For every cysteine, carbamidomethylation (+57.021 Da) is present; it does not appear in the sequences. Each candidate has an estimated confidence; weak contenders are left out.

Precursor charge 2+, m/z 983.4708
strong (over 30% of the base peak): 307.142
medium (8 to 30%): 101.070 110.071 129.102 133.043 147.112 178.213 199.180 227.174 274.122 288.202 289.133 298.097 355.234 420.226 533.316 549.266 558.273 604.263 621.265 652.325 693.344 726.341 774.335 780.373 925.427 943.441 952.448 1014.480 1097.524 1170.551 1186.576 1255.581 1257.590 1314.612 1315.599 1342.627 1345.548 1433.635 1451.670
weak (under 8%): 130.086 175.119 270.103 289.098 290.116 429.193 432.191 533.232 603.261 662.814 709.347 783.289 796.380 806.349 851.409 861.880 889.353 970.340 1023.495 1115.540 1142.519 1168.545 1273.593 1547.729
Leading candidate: IIQCHGSFATASCLICK
Reliability: high, 99%
Next best: none
Modified residues: only the fixed ones
Calculated monoisotopic mass: 1964.9271 Da
Error: -0.0 ppm
Share of listed intensity explained: 78%
Bonds covered: 15 of 16
Order taken from the database: none
What each peak is: 307.14 y2, 1314.61 y12, 420.23 y3, 1014.48 b9, 780.37 y6, 133.04 imm. C(cam), 199.18 a2, 274.12 int. CL, 549.27 b10-H2O^2, 355.23 b3, 289.13 y2-H2O, 1433.64 b13, 1186.58 b11, 533.32 y4, 1451.67 y13, 227.17 b2, 943.44 b8, 952.45 y8, 101.07 imm. Q, 147.11 y1, 652.33 b5, 110.07 imm. H, 129.10 y1-H2O, 298.10 int. CH, 925.43 b8-H2O, 558.27 b10^2, 726.34 y13^2, 1170.55 y10, 1097.52 b10-H2O, 693.34 y5, 1257.59 y11, 1255.58 b12-H2O, 1273.59 b12, 796.38 b7, 861.88 y15-NH3^2, 851.41 y7, 709.35 b6, 1023.50 y9, 290.12 y2-NH3, 806.35 y14^2, 1115.54 b10, 432.19 int. ASCL, 289.10 int. QC, 270.10 int. CH-CO, 1168.55 b11-H2O, 130.09 y1-NH3

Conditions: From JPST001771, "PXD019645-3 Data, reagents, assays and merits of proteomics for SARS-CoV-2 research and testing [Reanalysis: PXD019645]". Recorded for this sample: material: cells. The protease here was trypsin. Instrument for these spectra: Orbitrap Fusion Lumos.